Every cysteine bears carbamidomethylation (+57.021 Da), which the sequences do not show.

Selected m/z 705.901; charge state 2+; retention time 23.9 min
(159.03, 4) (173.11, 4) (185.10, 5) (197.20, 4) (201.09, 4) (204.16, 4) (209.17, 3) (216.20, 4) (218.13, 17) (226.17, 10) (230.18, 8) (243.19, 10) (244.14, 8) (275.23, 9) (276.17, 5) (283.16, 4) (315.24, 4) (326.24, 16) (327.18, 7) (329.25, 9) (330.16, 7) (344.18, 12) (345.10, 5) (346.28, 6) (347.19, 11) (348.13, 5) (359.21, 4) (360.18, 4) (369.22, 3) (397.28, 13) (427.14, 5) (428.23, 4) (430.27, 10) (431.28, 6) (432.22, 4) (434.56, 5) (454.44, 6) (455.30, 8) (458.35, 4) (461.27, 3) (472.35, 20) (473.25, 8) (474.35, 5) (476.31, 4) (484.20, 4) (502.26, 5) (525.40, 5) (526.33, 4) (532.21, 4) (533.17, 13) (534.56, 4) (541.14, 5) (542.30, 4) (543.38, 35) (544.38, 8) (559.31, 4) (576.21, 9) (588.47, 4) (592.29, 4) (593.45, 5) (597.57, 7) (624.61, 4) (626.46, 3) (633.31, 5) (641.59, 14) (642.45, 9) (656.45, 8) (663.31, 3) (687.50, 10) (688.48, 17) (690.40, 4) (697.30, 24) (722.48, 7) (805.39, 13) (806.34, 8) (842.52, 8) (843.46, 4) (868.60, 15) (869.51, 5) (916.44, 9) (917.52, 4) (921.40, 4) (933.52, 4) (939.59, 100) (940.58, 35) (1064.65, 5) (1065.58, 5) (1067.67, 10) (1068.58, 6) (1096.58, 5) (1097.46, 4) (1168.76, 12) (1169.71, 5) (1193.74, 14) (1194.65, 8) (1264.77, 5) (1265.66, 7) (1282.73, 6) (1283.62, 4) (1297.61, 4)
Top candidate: KNTKPGELPVEAK (secure)
Modifications: none
Molecular formula: C62H107N17O20
Bond coverage: 10 of 12
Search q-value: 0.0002
Observed mass: 1409.787 Da
Order taken from the database: P9-V10, A12-K13
Peak labels: 218.13 y2 | 226.17 b2-NH3 | 243.19 b2 | 326.24 b3-H2O | 344.18 b3 | 347.19 y3 | 455.30 b4-NH3 | 472.35 b4 | 473.25 b4 iso1 | 543.38 y5 | 544.38 y5 iso1 | 626.46 b6 | 656.45 y6 | 842.52 y8 | 843.46 y8 iso1 | 868.60 b8 | 869.51 b8 iso1 | 939.59 y9 | 940.58 y9 iso1 | 1064.65 b10 | 1067.67 y10 | 1068.58 y10 iso1 | 1168.76 y11 | 1169.71 y11 iso1 | 1193.74 b11 | 1194.65 b11 iso1 | 1282.73 y12 | 1283.62 y12 iso1

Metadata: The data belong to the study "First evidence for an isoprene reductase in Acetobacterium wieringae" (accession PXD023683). Experimental condition: organism: enrichment culture (Acetobacterium wieringae and Comamonas sp.); material: cells; medium: H2/bicarbonate minimal medium; treatment: isoprene; time: 10 days. The enzyme used for digestion was trypsin. The measurements used Orbitrap Fusion Lumos as the mass spectrometer and HCD for fragmentation. MS2 resolution: low (0.5 m/z tolerance).